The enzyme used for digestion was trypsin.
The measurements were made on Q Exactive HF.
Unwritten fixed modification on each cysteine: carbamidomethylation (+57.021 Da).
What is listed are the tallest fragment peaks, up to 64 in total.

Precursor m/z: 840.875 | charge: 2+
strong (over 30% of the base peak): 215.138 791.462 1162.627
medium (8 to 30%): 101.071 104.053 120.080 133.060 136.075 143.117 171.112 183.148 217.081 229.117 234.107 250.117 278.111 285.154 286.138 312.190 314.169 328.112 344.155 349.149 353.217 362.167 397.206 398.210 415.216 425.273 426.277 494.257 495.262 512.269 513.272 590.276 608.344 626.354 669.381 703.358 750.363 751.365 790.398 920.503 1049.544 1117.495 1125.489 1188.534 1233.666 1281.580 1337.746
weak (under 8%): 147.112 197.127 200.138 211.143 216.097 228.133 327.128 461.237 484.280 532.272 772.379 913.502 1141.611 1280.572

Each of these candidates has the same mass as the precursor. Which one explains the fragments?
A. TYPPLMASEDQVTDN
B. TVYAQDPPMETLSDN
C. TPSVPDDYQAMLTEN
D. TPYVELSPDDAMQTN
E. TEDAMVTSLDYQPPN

D: TPYVELSPDDAMQTN. Series b and y, matched ions: 3 for A, 1 for B, 2 for C, 9 for D and 1 for E.

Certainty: very high, 99%
Fragment ions: imm Q = 101.071, imm M = 104.053, y1 = 133.060, imm Y = 136.075, a2 = 171.112, y2-H2O = 216.097, y2-NH3 = 217.081, y2 = 234.107, int(PDD) = 328.112, b3-H2O = 344.155, b3 = 362.167, b4 = 461.237, b5 = 590.276, b6 = 703.358, b7-H2O = 772.379, b7 = 790.398, b10 = 1117.495, b11 = 1188.534